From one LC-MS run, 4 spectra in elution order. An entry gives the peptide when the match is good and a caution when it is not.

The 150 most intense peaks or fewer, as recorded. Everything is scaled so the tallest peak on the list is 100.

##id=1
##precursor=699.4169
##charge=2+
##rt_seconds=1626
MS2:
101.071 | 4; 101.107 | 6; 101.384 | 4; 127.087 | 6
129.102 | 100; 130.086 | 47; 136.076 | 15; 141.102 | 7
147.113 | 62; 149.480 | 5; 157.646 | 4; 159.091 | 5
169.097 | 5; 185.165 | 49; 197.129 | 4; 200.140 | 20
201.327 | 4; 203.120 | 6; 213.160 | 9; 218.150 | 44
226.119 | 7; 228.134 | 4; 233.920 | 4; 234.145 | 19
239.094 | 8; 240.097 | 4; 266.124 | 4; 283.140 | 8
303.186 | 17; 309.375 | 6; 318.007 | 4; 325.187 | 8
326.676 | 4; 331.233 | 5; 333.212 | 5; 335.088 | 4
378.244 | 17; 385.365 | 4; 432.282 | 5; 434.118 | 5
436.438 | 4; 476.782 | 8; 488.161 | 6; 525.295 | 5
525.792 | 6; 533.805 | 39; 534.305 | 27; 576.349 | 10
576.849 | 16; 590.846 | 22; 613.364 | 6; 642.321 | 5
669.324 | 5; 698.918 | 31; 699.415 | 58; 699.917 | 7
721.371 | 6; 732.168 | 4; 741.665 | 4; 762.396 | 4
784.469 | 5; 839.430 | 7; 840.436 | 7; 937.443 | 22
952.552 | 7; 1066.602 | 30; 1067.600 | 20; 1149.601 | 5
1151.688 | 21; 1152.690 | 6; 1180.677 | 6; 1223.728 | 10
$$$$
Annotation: 147.11 y1; 218.15 y2; 331.23 y3; 613.36 y6; 784.47 b7; 952.55 b9; 476.78 b9^2; 1066.60 b10; 533.81 b10^2; 129.10 y1-H2O; 130.09 y1-NH3; 200.14 y2-H2O; 333.21 b6-H2O^2; 525.30 b10-NH3^2; 101.11 a1; 698.92 parent^2; 283.14 int. PAN; 534.31 b10^2 isotope; 699.42 parent^2 isotope; 699.92 parent^2 2nd isotope; 1067.60 b10 isotope
Candidates, best first:
#1 KVGIRETPANLAK with an M+1 precursor, probability 70%
#2 something unlisted, probability 30%

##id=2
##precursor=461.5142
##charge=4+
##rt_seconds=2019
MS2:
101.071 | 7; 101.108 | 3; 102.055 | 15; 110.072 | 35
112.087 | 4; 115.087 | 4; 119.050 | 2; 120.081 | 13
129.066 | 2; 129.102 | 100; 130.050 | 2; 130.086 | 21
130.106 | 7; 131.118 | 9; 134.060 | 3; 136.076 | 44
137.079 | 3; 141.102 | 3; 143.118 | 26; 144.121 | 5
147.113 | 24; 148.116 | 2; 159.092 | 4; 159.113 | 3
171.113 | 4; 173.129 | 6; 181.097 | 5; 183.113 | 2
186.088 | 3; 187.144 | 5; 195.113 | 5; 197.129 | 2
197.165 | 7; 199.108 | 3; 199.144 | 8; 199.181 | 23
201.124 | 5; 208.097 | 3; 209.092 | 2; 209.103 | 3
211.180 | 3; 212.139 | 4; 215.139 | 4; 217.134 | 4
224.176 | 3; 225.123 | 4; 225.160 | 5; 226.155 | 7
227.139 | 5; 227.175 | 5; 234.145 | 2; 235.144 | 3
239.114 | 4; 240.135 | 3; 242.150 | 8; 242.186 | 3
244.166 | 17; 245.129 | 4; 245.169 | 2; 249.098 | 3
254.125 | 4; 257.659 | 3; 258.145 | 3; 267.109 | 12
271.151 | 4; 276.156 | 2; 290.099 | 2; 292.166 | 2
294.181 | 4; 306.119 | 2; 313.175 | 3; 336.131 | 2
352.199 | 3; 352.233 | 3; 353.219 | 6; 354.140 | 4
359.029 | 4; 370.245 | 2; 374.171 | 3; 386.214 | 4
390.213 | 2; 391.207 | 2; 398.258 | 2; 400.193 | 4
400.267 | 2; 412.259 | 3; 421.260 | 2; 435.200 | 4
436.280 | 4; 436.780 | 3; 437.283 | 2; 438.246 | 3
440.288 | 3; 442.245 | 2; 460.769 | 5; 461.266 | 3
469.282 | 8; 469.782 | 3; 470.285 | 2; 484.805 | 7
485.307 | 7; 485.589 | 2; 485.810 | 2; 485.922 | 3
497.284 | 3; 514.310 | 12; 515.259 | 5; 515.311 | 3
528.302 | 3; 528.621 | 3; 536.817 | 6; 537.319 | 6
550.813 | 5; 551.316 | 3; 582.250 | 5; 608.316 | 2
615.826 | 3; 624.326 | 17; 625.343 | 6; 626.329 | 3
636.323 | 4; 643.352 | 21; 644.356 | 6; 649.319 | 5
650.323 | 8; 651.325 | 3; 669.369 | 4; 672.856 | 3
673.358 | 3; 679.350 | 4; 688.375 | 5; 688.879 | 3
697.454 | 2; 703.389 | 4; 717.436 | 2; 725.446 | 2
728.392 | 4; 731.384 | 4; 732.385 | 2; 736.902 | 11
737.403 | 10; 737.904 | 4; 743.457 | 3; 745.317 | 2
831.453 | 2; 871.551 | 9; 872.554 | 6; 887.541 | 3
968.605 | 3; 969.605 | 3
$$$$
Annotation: 147.11 y1; 244.17 y2; 400.27 y3; 514.31 y4; 257.66 y4^2; 643.35 y5; 688.38 y11^2; 736.90 y12^2; 242.19 b2; 370.25 b3; 412.26 b7^2; 469.28 b8^2; 550.81 b9^2; 129.10 y1-H2O; 130.09 y1-NH3; 226.16 y2-H2O; 227.14 y2-NH3; 497.28 y4-NH3; 625.34 y5-H2O; 626.33 y5-NH3; 313.18 y5-H2O^2; 728.39 y12-NH3^2; 224.18 b2-H2O; 225.16 b2-NH3; 352.23 b3-H2O; 353.22 b3-NH3; 101.11 a1; 461.27 parent^4; 400.19 int. ENR; 731.38 int. PTVRNY; 101.07 Imm-Q; 102.06 Imm-E; 112.09 Imm-R-NH3; 136.08 Imm-Y; 130.11 y1-H2O isotope; 137.08 Imm-Y isotope; 148.12 y1 isotope; 245.17 y2 isotope; 469.78 b8^2 isotope; 470.29 b8^2 2nd isotope; 515.31 y4 isotope; 551.32 b9^2 isotope; 644.36 y5 isotope; 688.88 y11^2 isotope; 732.39 int. PTVRNY isotope; 737.40 y12^2 isotope; 737.90 y12^2 2nd isotope
Candidates, best first:
#1 KLQPTVRNYVENRPK with an M+1 precursor, probability 99%
PTMs: none

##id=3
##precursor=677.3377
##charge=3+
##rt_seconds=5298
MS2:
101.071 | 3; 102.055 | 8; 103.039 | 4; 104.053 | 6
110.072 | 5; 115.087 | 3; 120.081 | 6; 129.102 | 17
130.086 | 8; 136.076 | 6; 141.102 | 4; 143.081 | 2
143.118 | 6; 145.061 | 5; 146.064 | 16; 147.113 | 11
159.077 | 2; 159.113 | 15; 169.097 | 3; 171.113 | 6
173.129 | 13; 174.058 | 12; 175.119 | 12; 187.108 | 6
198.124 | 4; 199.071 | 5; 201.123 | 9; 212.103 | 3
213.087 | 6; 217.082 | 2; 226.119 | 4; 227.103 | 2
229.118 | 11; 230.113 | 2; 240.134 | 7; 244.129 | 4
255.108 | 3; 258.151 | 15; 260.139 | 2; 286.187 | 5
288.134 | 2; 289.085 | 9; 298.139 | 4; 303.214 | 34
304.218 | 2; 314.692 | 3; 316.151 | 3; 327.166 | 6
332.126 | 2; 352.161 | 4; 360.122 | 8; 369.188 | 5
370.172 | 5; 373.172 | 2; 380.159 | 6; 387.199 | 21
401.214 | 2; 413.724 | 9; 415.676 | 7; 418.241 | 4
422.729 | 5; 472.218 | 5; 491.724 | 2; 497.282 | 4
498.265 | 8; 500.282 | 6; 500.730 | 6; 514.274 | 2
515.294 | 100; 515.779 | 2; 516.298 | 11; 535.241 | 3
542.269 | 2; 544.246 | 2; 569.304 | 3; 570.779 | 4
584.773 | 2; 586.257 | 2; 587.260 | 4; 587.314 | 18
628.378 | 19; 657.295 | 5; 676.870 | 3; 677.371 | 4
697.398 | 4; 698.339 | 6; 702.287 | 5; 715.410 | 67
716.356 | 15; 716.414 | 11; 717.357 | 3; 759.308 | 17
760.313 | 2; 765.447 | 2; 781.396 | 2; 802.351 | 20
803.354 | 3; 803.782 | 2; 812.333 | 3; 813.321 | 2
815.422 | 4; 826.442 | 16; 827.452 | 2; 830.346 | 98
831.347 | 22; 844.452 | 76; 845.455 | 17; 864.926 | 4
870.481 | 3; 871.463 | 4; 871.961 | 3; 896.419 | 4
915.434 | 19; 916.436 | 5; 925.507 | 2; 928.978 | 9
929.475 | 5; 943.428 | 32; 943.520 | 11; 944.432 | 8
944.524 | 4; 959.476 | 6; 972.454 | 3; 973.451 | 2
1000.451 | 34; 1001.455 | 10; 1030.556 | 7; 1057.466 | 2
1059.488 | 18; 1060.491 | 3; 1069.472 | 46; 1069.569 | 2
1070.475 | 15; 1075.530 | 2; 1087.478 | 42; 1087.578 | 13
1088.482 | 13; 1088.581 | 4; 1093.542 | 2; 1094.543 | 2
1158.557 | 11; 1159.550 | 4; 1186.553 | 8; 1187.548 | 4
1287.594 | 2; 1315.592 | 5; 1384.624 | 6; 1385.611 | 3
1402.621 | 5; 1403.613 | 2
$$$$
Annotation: 147.11 y1; 303.21 y2; 418.24 y3; 515.29 y4; 258.15 y4^2; 628.38 y5; 314.69 y5^2; 715.41 y6; 844.45 y7; 422.73 y7^2; 943.52 y8; 1030.56 y9; 515.78 y9^2; 1087.58 y10; 702.29 b6; 759.31 b7; 380.16 b7^2; 830.35 b8; 415.68 b8^2; 943.43 b9; 472.22 b9^2; 1000.45 b10; 500.73 b10^2; 1087.48 b11; 544.25 b11^2; 1186.55 b12; 1315.59 b13; 1402.62 b14; 129.10 y1-H2O; 130.09 y1-NH3; 286.19 y2-NH3; 401.21 y3-NH3; 497.28 y4-H2O; 498.27 y4-NH3; 697.40 y6-H2O; 826.44 y7-H2O; 413.72 y7-H2O^2; 925.51 y8-H2O; 1069.57 y10-H2O; 812.33 b8-H2O; 813.32 b8-NH3; 491.72 b10-H2O^2; 1069.47 b11-H2O; 535.24 b11-H2O^2; 584.77 b12-H2O^2; 1384.62 b14-H2O; 1059.49 a11; 1158.56 a12; 115.09 int. AA-CO; 143.08 int. AA; 143.12 int. LG-CO; 145.06 int. GS; 159.11 int. SV-CO; 169.10 int. SV-H2O; 171.11 int. LG; 173.13 int. SL-CO; 187.11 int. SV; 199.07 int. ES-H2O; 201.12 int. SL; 213.09 int. PD; 217.08 int. ES; 226.12 int. GSV-H2O; 229.12 int. VE; 244.13 int. GSV; 298.14 int. SVE-H2O; 316.15 int. SVE; 369.19 int. PDR; 373.17 int. GSVE; 102.06 Imm-E; 104.05 Imm-M; 304.22 y2 isotope; 516.30 y4 isotope; 716.41 y6 isotope; 760.31 b7 isotope; 827.45 y7-H2O isotope; 831.35 b8 isotope; 845.46 y7 isotope; 944.43 b9 isotope; 944.52 y8 isotope; 1001.46 b10 isotope; 1060.49 a11 isotope; 1070.48 b11-H2O isotope; 1088.48 b11 isotope; 1088.58 y10 isotope; 1159.55 a12 isotope; 1187.55 b12 isotope; 1403.61 b14 isotope
Candidates, best first:
#1 [Carbamyl]-MDAARNGALGSVESLPDRK, probability 85%
#2 something unlisted, probability 15%
PTMs: carbamylation on the N-terminus
Taxon: Mus musculus

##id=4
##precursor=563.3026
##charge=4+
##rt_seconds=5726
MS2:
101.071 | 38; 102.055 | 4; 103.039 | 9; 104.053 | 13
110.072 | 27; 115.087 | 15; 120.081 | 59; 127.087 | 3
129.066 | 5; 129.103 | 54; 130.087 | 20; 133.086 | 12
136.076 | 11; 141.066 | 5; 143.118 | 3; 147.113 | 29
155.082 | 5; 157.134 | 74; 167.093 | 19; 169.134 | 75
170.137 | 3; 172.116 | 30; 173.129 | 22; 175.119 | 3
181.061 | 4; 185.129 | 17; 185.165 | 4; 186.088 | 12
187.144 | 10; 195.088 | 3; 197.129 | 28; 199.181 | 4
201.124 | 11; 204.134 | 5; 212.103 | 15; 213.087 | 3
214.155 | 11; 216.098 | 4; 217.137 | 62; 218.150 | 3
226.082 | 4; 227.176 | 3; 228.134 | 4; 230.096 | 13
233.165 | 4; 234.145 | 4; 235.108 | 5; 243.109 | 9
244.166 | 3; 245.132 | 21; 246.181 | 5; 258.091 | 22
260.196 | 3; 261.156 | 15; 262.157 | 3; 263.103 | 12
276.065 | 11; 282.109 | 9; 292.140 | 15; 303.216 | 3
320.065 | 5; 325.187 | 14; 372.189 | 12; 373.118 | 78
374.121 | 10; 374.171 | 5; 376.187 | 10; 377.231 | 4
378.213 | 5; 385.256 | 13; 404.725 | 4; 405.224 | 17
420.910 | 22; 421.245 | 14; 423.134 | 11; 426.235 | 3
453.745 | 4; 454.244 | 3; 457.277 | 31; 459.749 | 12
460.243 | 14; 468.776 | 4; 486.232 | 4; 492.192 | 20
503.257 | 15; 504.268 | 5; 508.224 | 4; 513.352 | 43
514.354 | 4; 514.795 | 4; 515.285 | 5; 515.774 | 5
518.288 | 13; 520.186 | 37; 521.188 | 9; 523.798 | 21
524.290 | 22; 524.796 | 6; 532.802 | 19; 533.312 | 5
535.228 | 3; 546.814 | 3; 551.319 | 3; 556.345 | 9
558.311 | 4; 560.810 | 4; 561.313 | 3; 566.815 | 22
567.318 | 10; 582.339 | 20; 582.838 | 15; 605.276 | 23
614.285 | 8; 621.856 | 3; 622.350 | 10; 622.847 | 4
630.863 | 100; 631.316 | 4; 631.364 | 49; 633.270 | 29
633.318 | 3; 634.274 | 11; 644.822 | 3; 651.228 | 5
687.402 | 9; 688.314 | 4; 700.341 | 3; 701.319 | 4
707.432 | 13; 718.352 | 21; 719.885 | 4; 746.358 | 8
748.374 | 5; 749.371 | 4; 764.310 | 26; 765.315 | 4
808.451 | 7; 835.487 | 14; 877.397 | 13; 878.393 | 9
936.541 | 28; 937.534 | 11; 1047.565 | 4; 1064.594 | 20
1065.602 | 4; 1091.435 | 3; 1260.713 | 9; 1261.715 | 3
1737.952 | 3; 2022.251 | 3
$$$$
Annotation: 147.11 y1; 303.22 y2; 513.35 y4; 707.43 y5; 835.49 y6; 936.54 y7; 468.78 y7^2; 1064.59 y8; 532.80 y8^2; 582.34 y9^2; 1260.71 y10; 630.86 y10^2; 420.91 y10^3; 687.40 y11^2; 245.13 b2; 764.31 b6; 877.40 b7; 129.10 y1-H2O; 130.09 y1-NH3; 1047.57 y8-NH3; 523.80 y8-H2O^2; 524.29 y8-NH3^2; 621.86 y10-H2O^2; 622.35 y10-NH3^2; 217.14 a2; 325.19 int. PVQ; 373.12 int. PC[Carbamidomethyl]D; 376.19 int. DFL; 405.22 int. H[Carbamidomethyl]PI; 423.13 int. C[Carbamidomethyl]DF; 426.24 int. PVQT; 520.19 int. PC[Carbamidomethyl]DF; 633.27 int. PC[Carbamidomethyl]DFL; 746.36 int. PC[Carbamidomethyl]DFLI; 748.37 int. PVQTQH[Carbamidomethyl]; 101.07 Imm-Q; 104.05 Imm-M; 110.07 Imm-H; 120.08 Imm-F; 374.12 int. PC[Carbamidomethyl]D isotope; 421.25 y10^3 isotope; 514.35 y4 isotope; 521.19 int. PC[Carbamidomethyl]DF isotope; 524.80 y8-NH3^2 isotope; 582.84 y9^2 isotope; 622.85 y10-NH3^2 isotope; 631.36 y10^2 isotope; 634.27 int. PC[Carbamidomethyl]DFL isotope; 749.37 int. PVQTQH[Carbamidomethyl] isotope; 765.32 b6 isotope; 878.39 b7 isotope; 1065.60 y8 isotope; 1261.72 y10 isotope
Candidates, best first:
#1 MIPC[Carbamidomethyl]DFLIPVQTQH[Carbamidomethyl]PIRK, probability 90%
PTMs: carbamidomethylation on C4 and carbamidomethylation on H14

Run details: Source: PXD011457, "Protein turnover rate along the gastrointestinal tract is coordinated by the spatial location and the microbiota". The sample comes from Mus musculus. Sample details: fraction: SAX fraction pH 11. Proteins were cut into peptides with trypsin. Spectra were acquired by HCD fragmentation.